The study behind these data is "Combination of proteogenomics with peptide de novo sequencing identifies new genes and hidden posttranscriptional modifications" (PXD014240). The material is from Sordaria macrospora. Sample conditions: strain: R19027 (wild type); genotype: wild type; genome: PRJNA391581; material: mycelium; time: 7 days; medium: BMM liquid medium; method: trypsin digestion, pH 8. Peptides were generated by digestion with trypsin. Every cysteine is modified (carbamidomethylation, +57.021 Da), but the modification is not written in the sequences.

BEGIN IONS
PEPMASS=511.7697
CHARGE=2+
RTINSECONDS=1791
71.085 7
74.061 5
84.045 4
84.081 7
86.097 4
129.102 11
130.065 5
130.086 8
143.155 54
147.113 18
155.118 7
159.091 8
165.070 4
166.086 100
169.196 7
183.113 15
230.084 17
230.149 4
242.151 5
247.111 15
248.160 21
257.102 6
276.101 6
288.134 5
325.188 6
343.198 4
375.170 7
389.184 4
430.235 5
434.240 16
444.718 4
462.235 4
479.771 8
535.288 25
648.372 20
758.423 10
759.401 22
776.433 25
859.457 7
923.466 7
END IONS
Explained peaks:
147.113  y1 +K
248.160  y2 +T
434.240  y3 +W
535.288  y4 +T
648.372  y5 +L
776.433  y6 +Q
923.466  y7 +M[+15.9949]
462.235  y7^2+
247.111  b2 +VM[+15.9949]
375.170  b3 +Q
129.102  y1-18
130.086  y1-17
230.149  y2-18
758.423  y6-18
759.401  y6-17
430.235  y7-64^2+
183.113  b2-64
479.771  p-64^2+
242.151  int. QL
276.101  int. M[+15.9949]Q
288.134  int. TW
325.188  int. QLT-18
343.198  int. QLT
389.184  int. M[+15.9949]QL
74.061  immonium T
84.045  immonium Q-17
84.081  immonium K-17
86.097  immonium L/I
159.091  immonium W
Peptide: VM[+15.9949]QLTWTK [confident]
Modified residues: oxidation on M2; Formula: C46H75N11O13S; Calculated monoisotopic mass: 1021.5267 Da; Mass error: -1.8 ppm; Share of listed intensity explained: 58%; Bonds covered: 7 of 7; Source protein: DJ-1/PfpI domain-containing protein (SMACR_00892, A0A8S8ZPG9); Observed mass: 1021.525 Da